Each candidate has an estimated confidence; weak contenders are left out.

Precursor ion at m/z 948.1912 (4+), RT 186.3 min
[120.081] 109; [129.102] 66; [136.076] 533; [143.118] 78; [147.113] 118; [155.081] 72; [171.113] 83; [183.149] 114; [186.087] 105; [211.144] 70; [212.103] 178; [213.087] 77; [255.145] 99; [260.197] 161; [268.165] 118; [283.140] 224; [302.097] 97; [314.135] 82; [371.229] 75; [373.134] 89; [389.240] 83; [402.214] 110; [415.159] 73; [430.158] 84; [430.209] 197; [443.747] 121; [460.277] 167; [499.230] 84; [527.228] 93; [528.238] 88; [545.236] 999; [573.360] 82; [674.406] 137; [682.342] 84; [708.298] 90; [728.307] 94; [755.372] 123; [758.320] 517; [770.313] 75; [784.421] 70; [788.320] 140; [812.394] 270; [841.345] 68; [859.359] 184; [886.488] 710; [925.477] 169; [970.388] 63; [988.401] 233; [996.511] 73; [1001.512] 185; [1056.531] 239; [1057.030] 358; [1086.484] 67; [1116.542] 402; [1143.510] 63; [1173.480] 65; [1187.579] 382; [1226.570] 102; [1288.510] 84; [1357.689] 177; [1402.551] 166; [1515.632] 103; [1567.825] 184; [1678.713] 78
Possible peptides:
- AN(deam)GEGPGGFAEGQDNLYPGGAFDPLGLADDPDTLAELK (prob. 80%)
- another sequence or form (prob. 20%)
Identified fragments:
147.113  y1+
260.197  y2+
389.240  y3+
460.277  y4+
573.360  y5+
674.406  y6+
886.488  y8+
443.747  y8++
1001.512  y9+
1116.542  y10+
1187.579  y11+
1357.689  y13+
1567.825  y15+
784.421  y15++
1056.531  y21++
373.134  b4+
430.158  b5+
788.320  b9+
859.359  b10+
988.401  b11+
1173.480  b13+
1288.510  b14+
1402.551  b15+
1515.632  b16+
1678.713  b17+
129.102  y1-H2O+
371.229  y3-H2O+
770.313  b9-H2O+
841.345  b10-H2O+
970.388  b11-H2O+
143.118  int LG-CO
155.081  int GP
171.113  int LG
183.149  int PL-CO
186.087  int GQ
211.144  int PL
212.103  int GPG
213.087  int DP
268.165  int PLG
283.140  int PGGA
302.097  int N(deam)GE
314.135  int PDT
415.159  int GQDN
430.209  int PGGFA
545.236  int PGGAFD
120.081  immonium F
136.076  immonium Y
1057.030  y21++ M+1

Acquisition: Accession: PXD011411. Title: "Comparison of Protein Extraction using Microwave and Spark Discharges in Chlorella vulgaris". Taxon: Chlorella vulgaris. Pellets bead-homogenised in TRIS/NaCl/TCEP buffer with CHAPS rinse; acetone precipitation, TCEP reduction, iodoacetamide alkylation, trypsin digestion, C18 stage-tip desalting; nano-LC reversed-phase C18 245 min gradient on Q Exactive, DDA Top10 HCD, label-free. Recorded for this sample: material: whole cells; treatment: spark discharge; extract: pellet; time: directly processed. The protein sample was treated with trypsin for digestion. Spectra from Q Exactive, fragmentation method HCD.